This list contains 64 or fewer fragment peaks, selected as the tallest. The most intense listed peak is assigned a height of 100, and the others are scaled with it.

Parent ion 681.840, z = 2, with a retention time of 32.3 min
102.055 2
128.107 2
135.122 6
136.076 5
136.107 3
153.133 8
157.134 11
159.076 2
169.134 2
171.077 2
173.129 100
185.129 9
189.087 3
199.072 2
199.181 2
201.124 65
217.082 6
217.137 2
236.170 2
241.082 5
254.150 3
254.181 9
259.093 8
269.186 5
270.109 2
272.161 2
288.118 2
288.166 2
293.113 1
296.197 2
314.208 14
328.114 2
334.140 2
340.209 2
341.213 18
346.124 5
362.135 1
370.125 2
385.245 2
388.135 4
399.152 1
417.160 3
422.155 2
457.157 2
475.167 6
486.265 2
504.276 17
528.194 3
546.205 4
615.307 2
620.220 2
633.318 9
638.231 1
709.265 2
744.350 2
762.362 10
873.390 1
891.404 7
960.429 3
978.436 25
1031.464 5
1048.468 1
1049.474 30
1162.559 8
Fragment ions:
153.133  y1
254.181  y2
341.213  y3
504.276  y4
633.318  y5
762.362  y6
891.404  y7
978.436  y8
1049.474  y9
1162.559  y10
201.124  b2
314.208  b3
385.245  b4
135.122  y1-H2O
136.107  y1-NH3
236.170  y2-H2O
486.265  y4-H2O
615.307  y5-H2O
744.350  y6-H2O
873.390  y7-H2O
960.429  y8-H2O
1031.464  y9-H2O
296.197  b3-H2O
173.129  a2
157.134  internal IA-CO
159.076  internal AS
171.077  internal ST-H2O
185.129  internal IA
189.087  internal ST
199.072  internal SE-H2O
217.082  internal SE
241.082  internal EE-H2O
254.150  internal IAS-H2O
259.093  internal EE
270.109  internal ASE-H2O
272.161  internal IAS
288.118  internal ASE
293.113  internal EY
328.114  internal SEE-H2O
346.124  internal SEE
370.125  internal EEE-H2O
388.135  internal EEE
417.160  internal ASEE
422.155  internal EEY
475.167  internal SEEE
102.055  Imm-E
136.076  Imm-Y
Shortlist:
* SLIASEEEYSTK[+6.0201] (very strong, 99%)
Modifications: a heavy SILAC label on K12
Chemical formula: C52[13C]6H93N13O24
Matched intensity: 92%
Cleavages seen: 10 of 11
Protein: Isoform 2 of Tropomyosin beta chain (Tpm2, P58774-2)
Position in protein: 206-217
Species: Mus musculus
Stretches of unproven order: S1-L2

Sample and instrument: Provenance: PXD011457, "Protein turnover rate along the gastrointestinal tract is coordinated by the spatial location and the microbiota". Sample source (organism): Mus musculus. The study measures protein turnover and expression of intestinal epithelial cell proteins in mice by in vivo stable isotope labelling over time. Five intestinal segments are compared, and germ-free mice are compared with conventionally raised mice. The sample: treatment: germ-free. The peptides result from digestion with trypsin. How were the ions fragmented? By HCD.